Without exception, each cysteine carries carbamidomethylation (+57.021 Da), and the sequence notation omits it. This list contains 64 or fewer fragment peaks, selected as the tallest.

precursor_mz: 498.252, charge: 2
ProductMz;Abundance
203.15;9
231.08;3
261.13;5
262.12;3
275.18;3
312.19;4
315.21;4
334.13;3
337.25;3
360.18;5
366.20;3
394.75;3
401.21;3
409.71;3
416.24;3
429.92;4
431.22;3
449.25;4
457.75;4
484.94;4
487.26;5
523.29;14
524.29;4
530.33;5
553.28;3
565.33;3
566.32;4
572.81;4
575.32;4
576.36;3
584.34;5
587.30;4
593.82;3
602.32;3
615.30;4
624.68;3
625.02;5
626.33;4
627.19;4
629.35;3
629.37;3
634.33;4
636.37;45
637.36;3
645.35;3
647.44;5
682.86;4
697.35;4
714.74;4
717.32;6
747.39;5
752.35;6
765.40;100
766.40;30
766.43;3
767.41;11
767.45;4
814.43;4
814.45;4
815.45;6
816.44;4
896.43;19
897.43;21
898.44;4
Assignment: VMEIRNAY, probability 99%
PTMs: none
Chemical formula: C43H70N12O13S
Calculated mass: 994.4906 Da
Explained intensity: 53%
From protein: Proteasome activator complex subunit 1 (PSME1, Q06323)
Taxon: Homo sapiens
Measured neutral mass: 994.489 Da
Termini: one end was not made by the enzyme
Fragment assignments:
| m/z | ion |
|---|---|
| 203.15 | a2 |
| 231.08 | b2 |
| 360.18 | b3 |
| 523.29 | y4 |
| 524.29 | y4 iso1 |
| 629.37 | b5 |
| 636.37 | y5 |
| 637.36 | y5 iso1 |
| 747.39 | y6-18 |
| 765.40 | y6 |
| 766.40 | y6 iso1 |
| 814.43 | b7 |
| 896.43 | y7 |

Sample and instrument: Material from Homo sapiens was analysed. Conditions of this sample: material: neural retina; clinical group: healthy (no visual impairment). The proteins were cleaved with chymotrypsin. Spectra were acquired on timsTOF Pro 2. Low-resolution MS/MS; allow 0.5 m/z on fragment masses.